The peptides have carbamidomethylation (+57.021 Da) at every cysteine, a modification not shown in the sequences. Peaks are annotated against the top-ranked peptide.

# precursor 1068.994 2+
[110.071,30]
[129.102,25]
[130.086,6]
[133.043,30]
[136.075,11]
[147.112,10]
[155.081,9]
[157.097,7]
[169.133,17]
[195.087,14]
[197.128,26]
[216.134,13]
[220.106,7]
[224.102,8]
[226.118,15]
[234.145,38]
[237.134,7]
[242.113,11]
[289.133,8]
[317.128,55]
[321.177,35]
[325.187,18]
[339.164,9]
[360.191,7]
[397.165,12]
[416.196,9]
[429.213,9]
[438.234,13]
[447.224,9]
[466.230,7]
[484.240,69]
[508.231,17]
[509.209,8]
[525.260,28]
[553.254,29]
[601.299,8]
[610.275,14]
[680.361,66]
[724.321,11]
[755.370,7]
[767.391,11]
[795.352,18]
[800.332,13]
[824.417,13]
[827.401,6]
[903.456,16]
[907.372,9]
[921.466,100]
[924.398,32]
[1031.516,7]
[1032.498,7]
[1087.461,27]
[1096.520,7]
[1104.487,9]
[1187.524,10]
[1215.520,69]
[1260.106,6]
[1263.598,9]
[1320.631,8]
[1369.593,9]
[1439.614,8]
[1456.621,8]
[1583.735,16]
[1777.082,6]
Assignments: 147.112 is y1 +K | 234.145 is y2 +S | 321.177 is y3 +S | 484.240 is y4 +Y | 680.361 is y6 +PV | 767.391 is y7 +S | 824.417 is y8 +G | 921.466 is y9 +P | 525.260 is y10^2+ +Q | 1583.735 is y15 | 157.097 is b2 +GV | 317.128 is b3 +C | 416.196 is b4 +V | 553.254 is b5 +H | 610.275 is b6 +G | 724.321 is b7 +N | 795.352 is b8 +A | 924.398 is b9 +E | 1087.461 is b10 +Y | 1215.520 is b11 +Q | 1369.593 is b13 +PG | 1456.621 is b14 +S | 130.086 is y1-NH3 | 216.134 is y2-H2O | 466.230 is y4-H2O | 903.456 is y9-H2O | 1031.516 is y10-H2O | 1032.498 is y10-NH3 | 907.372 is b9-NH3 | 129.102 is a2 | 289.133 is a3 | 1187.524 is a11 | 155.081 is PG internal | 169.133 is PV-CO internal | 195.087 is HG internal | 197.128 is PV internal | 224.102 is PGS-H2O internal | 226.118 is QP internal | 237.134 is VH internal | 242.113 is PGS internal | 339.164 is PGSP internal | 360.191 is PVY internal | 397.165 is CVH internal | 438.234 is PGSPV internal | 447.224 is SPVY internal | 601.299 is PGSPVY internal | 110.071 is immonium H | 133.043 is immonium C(cam) | 136.075 is immonium Y
Best hit: GVCVHGNAEYQPGSPVYSSK picked at isotope +1 - 90%
Chemical formula: C92H138N26O31S; Share of listed intensity explained: 88%; Bond coverage: 17 of 19; Organism: Homo sapiens; Precursor neutral mass: 2135.973 Da (M+1 peak); Stretches of unproven order: G1-V2, P15-V16

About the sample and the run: Organism: Homo sapiens. The sample: clinical group: histologically normal; time: adult; material: rectum; extract: basic reversed-phase peptide fractionation; method: basic reversed-phase fractionation, LTQ Orbitrap Elite; fraction: 23. For digestion, trypsin was used. These are HCD spectra.